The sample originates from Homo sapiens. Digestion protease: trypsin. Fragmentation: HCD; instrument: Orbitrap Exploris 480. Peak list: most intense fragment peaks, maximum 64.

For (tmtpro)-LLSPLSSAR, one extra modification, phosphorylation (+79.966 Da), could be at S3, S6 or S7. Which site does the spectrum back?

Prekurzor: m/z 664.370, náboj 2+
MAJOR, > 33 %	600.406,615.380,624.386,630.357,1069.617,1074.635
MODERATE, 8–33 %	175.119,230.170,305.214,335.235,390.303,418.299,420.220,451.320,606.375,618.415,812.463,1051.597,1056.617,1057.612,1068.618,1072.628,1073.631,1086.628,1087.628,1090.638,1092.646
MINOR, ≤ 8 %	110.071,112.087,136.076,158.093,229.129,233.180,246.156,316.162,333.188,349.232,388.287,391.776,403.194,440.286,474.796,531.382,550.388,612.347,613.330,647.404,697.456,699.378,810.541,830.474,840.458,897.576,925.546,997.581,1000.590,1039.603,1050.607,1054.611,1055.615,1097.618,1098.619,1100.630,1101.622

The site of modification is S3; the peptide is (tmtpro)-LLS(ph)PLSSAR. Evidence: y4+ at 420.220 and y6+ at 630.357. Fits S3. Does not fit S6. On the basis of y3+ at 333.188, y4+ at 420.220 and y6+ at 630.357, the site that fits is S3, not S7.

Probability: 99%
Fragment matches: 112.087 = imm(R-NH3) | 158.093 = y1-NH3+ | 175.119 = y1+ | 229.129 = y2-NH3+ | 246.156 = y2+ | 305.214 = tag ion | 316.162 = y3-NH3+ | 333.188 = y3+ | 390.303 = a1+ | 403.194 = y4-NH3+ | 418.299 = b1+ | 420.220 = y4+ | 531.382 = b2+ | 600.406 = b3-H3PO4+ | 612.347 = y6-H2O+ | 613.330 = y6-NH3+ | 615.380 = prec-H3PO4++ | 630.357 = y6+ | 697.456 = b4-H3PO4+ | 699.378 = y7-H3PO4+ | 810.541 = b5-H3PO4+ | 812.463 = y8-H3PO4+ | 897.576 = b6-H3PO4+